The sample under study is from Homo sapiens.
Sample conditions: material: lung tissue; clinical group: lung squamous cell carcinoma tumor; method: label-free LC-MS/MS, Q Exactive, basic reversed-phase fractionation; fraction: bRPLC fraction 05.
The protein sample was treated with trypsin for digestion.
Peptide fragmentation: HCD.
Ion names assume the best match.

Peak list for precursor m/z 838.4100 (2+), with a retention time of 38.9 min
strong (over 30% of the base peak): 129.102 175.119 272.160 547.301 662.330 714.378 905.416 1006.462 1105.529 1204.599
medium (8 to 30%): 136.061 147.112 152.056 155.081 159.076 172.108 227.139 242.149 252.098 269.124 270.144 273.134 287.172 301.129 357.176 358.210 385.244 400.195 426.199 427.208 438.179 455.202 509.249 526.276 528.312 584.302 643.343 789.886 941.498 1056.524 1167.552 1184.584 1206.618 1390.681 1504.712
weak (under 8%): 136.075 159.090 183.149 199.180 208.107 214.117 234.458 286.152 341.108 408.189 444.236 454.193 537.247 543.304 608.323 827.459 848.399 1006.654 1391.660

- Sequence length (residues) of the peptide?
  Residues: 14.

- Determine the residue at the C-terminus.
  R = arginine.

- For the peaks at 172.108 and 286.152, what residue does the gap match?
  Taking the difference yields 114.044, in agreement with asparagine (N), residue mass 114.043.

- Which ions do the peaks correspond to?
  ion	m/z
imm W	159.090
b1	172.108
y1	175.119
b2-NH3	269.124
b2	286.152
NWV internal	400.195
a3	444.236
b3-NH3	455.202
y4	547.301
y5	662.330
y7	848.399
y8	905.416
y9	1006.462
y10	1105.529
y11	1204.599
y12	1390.681
y13	1504.712

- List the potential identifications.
  (carb)-KNWVVTGADDMQIR
ID confidence: 90%
Alternatives: none

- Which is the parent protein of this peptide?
  Coatomer subunit beta' (COPB2, P35606), residues 69 to 82.

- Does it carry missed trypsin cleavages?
  The enzyme failed to cut after K1, giving a count of 1.

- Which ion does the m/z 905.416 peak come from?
  m/z 905.416 is identified as y8, representing the last 8 residues (GADDMQIR), charge 1+.

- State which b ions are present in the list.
  b1 and b2.